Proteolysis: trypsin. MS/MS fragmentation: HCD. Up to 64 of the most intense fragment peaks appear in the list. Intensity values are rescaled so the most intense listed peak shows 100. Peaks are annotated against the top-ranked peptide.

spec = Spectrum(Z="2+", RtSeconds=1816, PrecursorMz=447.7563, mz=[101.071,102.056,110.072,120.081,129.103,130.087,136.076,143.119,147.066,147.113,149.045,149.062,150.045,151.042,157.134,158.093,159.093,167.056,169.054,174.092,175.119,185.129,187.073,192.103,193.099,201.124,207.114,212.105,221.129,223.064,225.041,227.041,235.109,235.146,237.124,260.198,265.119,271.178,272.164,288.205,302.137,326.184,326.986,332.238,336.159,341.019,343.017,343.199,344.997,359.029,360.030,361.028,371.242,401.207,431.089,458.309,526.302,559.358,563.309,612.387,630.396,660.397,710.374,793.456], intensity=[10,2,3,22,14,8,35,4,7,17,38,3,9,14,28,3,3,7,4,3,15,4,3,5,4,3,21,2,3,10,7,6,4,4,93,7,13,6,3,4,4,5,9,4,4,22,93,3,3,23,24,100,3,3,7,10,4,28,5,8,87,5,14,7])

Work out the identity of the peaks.
237.124 a2
630.396 y6
136.076 immonium Y
559.358 y5
175.119 y1
265.119 b2
458.309 y4
612.387 y6-18
793.456 y7
271.178 y2-17
336.159 b3
288.205 y2
343.199 ATGI internal
158.093 y1-17

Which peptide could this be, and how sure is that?
TYATGILR (very strong, 99%)